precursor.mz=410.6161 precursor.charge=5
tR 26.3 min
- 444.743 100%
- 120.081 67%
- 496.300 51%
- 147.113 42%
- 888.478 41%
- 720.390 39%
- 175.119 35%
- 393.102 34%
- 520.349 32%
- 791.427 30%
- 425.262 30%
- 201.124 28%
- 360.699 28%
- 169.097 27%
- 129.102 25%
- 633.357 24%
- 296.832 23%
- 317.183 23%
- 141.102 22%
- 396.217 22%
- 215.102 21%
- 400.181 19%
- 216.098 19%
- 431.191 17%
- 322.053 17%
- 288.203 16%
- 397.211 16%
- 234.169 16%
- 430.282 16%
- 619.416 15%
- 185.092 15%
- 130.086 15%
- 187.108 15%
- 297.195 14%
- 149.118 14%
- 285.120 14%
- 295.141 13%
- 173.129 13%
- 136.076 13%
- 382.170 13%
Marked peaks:
175.119 y1 +R
288.203 y2 +L
425.262 y3 +H
496.300 y4 +A
633.357 y5 +H
317.183 y5^2
720.390 y6 +S
360.699 y6^2
791.427 y7 +A
396.217 y7^2
888.478 y8 +P
444.743 y8^2
296.832 y8^3
215.102 b2 +VD
397.211 b4-H2O
187.108 a2
141.102 int PA-CO
169.097 int PA
173.129 int LS-CO
185.092 int SP
201.124 int LS
216.098 int SQ
400.181 int SPSQ
120.081 immonium F
ID: VDLSFSPSQSLPASHAHLR
Match probability: 0.99
Monoisotopic mass: 2048.0439 Da
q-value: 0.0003
Observed mass: 2048.044 Da

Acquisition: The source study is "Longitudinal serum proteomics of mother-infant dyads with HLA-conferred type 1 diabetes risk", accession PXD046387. The sample comes from Homo sapiens. Conditions of this sample: material: cord blood serum; clinical group: HLA-conferred type 1 diabetes risk; time: birth. Proteolysis: trypsin. Which instrument and fragmentation? Q Exactive HF and HCD.